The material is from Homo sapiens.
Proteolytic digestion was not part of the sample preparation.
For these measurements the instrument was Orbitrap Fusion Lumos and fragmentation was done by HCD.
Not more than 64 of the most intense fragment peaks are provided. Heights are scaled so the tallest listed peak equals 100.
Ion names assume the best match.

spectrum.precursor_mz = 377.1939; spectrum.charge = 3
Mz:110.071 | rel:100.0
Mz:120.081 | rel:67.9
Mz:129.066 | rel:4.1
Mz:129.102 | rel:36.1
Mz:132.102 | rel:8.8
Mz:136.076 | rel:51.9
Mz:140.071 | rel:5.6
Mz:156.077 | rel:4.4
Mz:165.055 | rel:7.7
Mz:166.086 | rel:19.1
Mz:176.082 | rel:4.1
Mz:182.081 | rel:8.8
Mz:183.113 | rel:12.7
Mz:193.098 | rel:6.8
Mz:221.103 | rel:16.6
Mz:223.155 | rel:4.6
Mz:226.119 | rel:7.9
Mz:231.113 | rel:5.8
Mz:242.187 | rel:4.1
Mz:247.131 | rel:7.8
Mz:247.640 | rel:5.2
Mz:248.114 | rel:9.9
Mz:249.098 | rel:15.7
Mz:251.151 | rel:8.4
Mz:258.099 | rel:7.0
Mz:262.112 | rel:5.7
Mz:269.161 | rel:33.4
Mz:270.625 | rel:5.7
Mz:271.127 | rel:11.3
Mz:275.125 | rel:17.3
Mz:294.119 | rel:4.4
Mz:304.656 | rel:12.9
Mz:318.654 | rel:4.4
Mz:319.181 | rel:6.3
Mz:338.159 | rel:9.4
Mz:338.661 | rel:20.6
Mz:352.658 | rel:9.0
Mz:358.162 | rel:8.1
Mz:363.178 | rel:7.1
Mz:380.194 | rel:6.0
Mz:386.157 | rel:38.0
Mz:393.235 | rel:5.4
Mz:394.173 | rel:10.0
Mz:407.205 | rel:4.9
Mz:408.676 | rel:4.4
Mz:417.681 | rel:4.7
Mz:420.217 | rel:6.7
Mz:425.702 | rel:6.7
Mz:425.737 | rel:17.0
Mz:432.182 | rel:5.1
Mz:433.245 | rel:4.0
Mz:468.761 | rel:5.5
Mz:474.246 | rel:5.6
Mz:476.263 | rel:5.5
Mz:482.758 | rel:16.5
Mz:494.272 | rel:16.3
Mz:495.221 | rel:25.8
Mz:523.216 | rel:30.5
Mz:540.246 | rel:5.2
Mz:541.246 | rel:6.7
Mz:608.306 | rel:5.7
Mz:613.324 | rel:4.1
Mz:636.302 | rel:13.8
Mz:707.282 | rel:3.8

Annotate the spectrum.
  132.102 y1
  269.161 y2
  494.272 y4
  247.640 y4^2+
  249.098 b2
  386.157 b3
  523.216 b4
  262.112 b4^2+
  636.302 b5
  318.654 b5^2+
  251.151 y2-18
  380.194 y3-17
  476.263 y4-18
  221.103 a2
  358.162 a3
  495.221 a4
  608.306 a5
  363.178 internal PQH
  110.071 Imm-H

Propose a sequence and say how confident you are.
(pyro)-QHHHLPQHL
Probability correct: 0.99
Alternative assignments: none

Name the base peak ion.
Ion: Imm-H. m/z: 110.071. Corresponds to the immonium ion of histidine.

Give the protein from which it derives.
RNA-binding protein 27 (RBM27, Q9P2N5), residues 701 to 709.

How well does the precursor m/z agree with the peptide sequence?
By calculation the m/z is 377.1932, which means an error of +1.9 ppm.

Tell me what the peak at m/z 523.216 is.
m/z: 523.216 | Ion: b4 | Description: the first 4 residues (QHHH), charge 1+